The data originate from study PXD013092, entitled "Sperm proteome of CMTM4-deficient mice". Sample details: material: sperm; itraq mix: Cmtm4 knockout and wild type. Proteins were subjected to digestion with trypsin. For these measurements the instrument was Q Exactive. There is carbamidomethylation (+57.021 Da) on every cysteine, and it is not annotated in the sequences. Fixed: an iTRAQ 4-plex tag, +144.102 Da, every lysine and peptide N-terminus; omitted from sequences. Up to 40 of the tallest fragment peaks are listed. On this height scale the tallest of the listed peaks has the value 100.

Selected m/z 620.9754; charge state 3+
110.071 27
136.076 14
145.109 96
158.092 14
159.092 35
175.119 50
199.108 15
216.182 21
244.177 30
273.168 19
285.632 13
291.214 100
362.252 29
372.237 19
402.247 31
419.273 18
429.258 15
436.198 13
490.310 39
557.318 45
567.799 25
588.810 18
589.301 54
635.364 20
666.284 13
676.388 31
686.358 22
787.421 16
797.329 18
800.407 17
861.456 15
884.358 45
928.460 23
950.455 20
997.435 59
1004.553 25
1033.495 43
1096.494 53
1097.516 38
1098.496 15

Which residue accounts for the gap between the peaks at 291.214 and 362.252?
gap=71.038; residue=alanine (A); residue mass=71.037

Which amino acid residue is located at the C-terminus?
That is lysine (K).

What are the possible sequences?
HCQLSETPESWAK
Certainty: 0.99

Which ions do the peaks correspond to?
110.071 -> Imm-H, 145.109 -> whole tag, 159.092 -> Imm-W, 285.632 -> b(3)^2+, 291.214 -> y(1), 362.252 -> y(2), 635.364 -> y(4), 861.456 -> y(6), 1097.516 -> b(8)

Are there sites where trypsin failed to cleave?
None present.

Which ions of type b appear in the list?
b3 and b8.

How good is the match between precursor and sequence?
m/z calculated: 620.9766. Resulting error: -1.9 ppm.